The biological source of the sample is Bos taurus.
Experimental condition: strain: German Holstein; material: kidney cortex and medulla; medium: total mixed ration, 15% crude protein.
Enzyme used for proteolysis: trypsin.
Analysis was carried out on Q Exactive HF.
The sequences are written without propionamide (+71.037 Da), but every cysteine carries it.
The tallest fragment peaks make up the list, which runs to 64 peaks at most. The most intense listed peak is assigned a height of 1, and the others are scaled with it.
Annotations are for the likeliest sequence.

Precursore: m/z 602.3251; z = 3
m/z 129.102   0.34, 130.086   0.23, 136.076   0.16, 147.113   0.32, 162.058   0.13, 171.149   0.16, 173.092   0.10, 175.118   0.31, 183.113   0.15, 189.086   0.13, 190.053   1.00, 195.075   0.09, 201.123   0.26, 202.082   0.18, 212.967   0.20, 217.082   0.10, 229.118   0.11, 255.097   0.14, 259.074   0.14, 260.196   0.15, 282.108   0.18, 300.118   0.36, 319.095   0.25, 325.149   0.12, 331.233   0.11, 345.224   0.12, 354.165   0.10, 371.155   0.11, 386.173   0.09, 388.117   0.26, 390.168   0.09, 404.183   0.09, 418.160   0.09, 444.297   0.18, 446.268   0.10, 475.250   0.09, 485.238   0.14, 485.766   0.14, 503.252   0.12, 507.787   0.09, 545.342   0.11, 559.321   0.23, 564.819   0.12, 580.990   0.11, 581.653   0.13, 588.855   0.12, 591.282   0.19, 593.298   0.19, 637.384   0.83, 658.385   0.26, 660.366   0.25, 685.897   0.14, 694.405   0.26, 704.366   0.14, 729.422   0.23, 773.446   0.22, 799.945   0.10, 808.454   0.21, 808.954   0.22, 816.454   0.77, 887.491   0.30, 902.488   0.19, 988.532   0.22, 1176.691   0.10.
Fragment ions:
y1 +K	147.11
y2 +L	260.20
y3 +A	331.23
y10^2+	588.86
y11^2+ +P	637.38
y12^2+ +N	694.41
y14^2+ +EV	808.45
b1 +[Acetyl]-M[Oxidation]	190.05
b2 +E	319.10
b3 +V	418.16
y1-18	129.10
y1-17	130.09
y12-17^2+	685.90
y14-17^2+	799.95
b2-64	255.10
b3-64	354.17
a1	162.06
a3	390.17
prec-64^3+	580.99
y14^2+ M+1	808.95
Top hit: [Acetyl]-M[Oxidation]EVNPPKQEHLLALK (very high)
Calculated mass: 1803.9553 Da | Precursor mass error: -1.0 ppm | Intensity explained: 38% | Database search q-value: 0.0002 | From protein: Trafficking protein particle complex subunit 13 (TRAPPC13, A7MB76) | Protein positions: 1-15 | Stretches of unproven order: P6-L12
Another precursor seems to contribute: DTTASAVDVGLR/2 at m/z 602.81, with y1 175.12, b2 217.08, y3 345.22, y5 559.32, y6 658.39, y7 729.42, y8 816.45, y9 887.49